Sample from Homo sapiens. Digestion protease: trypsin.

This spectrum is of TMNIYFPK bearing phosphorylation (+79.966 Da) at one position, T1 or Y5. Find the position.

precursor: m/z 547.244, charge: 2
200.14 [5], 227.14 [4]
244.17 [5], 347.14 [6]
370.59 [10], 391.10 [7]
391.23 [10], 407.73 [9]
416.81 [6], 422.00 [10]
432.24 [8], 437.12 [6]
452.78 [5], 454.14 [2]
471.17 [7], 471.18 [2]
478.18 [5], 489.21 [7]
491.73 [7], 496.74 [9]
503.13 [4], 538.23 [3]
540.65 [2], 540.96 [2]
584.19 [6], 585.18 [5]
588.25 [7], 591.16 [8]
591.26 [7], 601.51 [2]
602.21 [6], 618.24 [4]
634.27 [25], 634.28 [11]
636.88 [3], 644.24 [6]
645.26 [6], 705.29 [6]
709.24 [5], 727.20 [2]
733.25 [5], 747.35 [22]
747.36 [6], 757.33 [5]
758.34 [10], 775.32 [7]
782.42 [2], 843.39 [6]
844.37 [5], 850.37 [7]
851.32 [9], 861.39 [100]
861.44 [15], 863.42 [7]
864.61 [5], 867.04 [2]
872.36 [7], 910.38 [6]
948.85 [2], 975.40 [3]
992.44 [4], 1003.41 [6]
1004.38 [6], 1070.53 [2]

Position of the modification: Y5. Written out: TMNIY(+79.97)FPK. Y5, not T1, is consistent with y4 at 634.27, y5 at 747.35 and y6 at 861.39.

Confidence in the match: high
Fragment matches: y2 = 244.17, b3 = 347.14, y3 = 391.23, internal NIY(+79.97) = 471.17, precursor-H2O^2 = 538.23, y4 = 634.27, y5 = 747.35, y6-NH3 = 844.37, y6 = 861.39, y7-NH3 = 975.40, y7 = 992.44